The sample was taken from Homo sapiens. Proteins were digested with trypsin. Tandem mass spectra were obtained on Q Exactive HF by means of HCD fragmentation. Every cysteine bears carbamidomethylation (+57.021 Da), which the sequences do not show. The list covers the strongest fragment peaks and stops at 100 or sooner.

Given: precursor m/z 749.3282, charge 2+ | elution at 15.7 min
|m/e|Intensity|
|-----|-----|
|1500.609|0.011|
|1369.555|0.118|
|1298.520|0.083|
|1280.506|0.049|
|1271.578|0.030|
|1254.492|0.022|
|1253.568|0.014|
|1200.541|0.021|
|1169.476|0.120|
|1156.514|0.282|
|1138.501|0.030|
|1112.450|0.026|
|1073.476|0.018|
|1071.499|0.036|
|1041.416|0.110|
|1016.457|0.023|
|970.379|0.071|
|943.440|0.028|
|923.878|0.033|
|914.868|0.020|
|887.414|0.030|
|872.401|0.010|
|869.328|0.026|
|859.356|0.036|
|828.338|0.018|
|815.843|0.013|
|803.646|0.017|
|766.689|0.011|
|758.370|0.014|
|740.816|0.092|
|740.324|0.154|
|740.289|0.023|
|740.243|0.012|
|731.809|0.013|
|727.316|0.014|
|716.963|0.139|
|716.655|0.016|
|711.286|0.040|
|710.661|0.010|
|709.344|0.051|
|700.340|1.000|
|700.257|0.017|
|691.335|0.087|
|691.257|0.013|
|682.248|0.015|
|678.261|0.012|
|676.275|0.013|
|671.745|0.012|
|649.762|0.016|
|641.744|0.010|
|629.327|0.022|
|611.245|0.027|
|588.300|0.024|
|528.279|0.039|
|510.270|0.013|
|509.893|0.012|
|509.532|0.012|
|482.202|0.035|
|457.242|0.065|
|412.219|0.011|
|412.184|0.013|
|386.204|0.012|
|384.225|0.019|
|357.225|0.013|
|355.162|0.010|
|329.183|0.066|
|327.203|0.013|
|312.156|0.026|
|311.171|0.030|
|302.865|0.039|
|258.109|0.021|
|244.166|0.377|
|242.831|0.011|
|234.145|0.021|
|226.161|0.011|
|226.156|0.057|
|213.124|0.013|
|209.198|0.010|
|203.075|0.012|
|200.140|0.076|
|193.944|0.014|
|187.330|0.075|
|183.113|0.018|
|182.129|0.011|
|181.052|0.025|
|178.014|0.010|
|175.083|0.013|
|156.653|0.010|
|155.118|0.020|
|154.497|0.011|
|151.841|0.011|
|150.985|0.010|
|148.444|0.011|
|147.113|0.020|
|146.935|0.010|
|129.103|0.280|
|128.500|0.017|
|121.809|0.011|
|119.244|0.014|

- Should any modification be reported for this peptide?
  Yes. Reportable: phosphorylation on T12.

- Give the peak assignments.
  m/z 147.11: y1
m/z 244.17: y2
m/z 482.20: y4
m/z 611.25: y5
m/z 740.29: y6
m/z 869.33: y7
m/z 970.38: y8
m/z 1041.42: y9
m/z 1112.45: y10
m/z 1169.48: y11
m/z 1298.52: y12
m/z 649.76: y12++
m/z 1369.56: y13
m/z 200.14: b2
m/z 329.18: b3
m/z 386.20: b4
m/z 457.24: b5
m/z 528.28: b6
m/z 629.33: b7
m/z 758.37: b8
m/z 887.41: b9
m/z 1016.46: b10
m/z 1073.48: b11
m/z 1254.49: b12
m/z 676.28: b13++
m/z 129.10: y1-H2O
m/z 226.16: y2-H2O
m/z 327.20: y3-H3PO4
m/z 384.23: y4-H3PO4
m/z 872.40: y8-H3PO4
m/z 943.44: y9-H3PO4
m/z 1071.50: y11-H3PO4
m/z 1200.54: y12-H3PO4
m/z 1280.51: y12-H2O
m/z 1271.58: y13-H3PO4
m/z 182.13: b2-H2O
m/z 183.11: b2-NH3
m/z 311.17: b3-H2O
m/z 312.16: b3-NH3
m/z 510.27: b6-H2O
m/z 1156.51: b12-H3PO4
m/z 1253.57: b13-H3PO4
m/z 700.34: precursor-H3PO4++
m/z 740.32: precursor-H2O++
m/z 740.82: precursor-NH3++
m/z 258.11: internal-AEG

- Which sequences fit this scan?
  - KAEGAATEEEGT[Phospho]PK (confidence 99%)

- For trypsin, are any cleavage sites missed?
  After K1; 1 in total.

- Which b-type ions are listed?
  b2, b3, b4, b5, b6, b7, b8, b9, b10, b11, b12 and b13.

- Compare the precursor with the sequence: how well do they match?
  The deviation from the calculated m/z of 749.3271 is +1.5 ppm.

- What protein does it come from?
  Brain acid soluble protein 1 (BASP1, P80723), residues 25 to 38.